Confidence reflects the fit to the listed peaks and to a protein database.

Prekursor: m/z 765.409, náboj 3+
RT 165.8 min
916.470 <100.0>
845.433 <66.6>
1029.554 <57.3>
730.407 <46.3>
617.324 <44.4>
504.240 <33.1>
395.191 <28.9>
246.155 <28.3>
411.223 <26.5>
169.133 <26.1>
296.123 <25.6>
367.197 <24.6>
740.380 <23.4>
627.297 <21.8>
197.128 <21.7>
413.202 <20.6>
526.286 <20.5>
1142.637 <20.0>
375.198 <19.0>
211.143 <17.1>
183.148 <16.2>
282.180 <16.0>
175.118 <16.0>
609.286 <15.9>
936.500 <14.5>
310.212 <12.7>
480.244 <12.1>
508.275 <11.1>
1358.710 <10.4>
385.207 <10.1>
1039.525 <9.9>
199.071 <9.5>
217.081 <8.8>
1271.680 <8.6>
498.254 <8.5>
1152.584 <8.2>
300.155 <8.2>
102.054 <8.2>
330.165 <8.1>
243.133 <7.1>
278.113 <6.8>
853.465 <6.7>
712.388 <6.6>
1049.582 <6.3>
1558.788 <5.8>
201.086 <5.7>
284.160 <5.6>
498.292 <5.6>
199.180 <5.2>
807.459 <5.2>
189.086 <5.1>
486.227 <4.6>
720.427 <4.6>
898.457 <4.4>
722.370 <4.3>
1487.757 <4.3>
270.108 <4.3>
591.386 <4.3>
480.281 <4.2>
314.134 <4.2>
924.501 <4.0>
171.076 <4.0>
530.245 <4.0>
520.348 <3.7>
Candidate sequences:
  ESPVIPLAESELLADILEEAR (prob. 99%)
PTMs: none
Calculated mass: 2293.2053 Da
Explained intensity: 85%
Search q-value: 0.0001
Species: Felis catus
Measured neutral mass: 2293.205 Da
Residues whose order the peaks leave open: E1-S2, P6-L7
Peak assignments:
mz,ion
175.118,y1
246.155,y2
375.198,y3
504.240,y4
617.324,y5
730.407,y6
845.433,y7
916.470,y8
1029.554,y9
1142.637,y10
1271.680,y11
1358.710,y12
1487.757,y13
1558.788,y14
217.081,b2
314.134,b3
413.202,b4
526.286,b5
807.459,b8
936.500,b9
1152.584,b11
486.227,y4-H2O
898.457,y8-H2O
199.071,b2-H2O
296.123,b3-H2O
395.191,b4-H2O
508.275,b5-H2O
102.054,a1
189.086,a2
385.207,a4
498.292,a5
169.133,int. PV-CO
183.148,int. IP-CO
197.128,int. PV
201.086,int. AE
211.143,int. IP
243.133,int. EL
282.180,int. PLA
284.160,int. SPV
300.155,int. LAD
310.212,int. PVI
330.165,int. SEL
411.223,int. PLAE
498.254,int. PLAES
520.348,int. PVIPL
591.386,int. PVIPLA
627.297,int. PLAESE

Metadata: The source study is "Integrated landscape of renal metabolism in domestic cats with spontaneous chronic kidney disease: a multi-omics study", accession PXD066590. The sample analysed here came from Felis catus. Experimental condition: material: kidney cortex. The digest was prepared with trypsin. MS used: Orbitrap Fusion Lumos.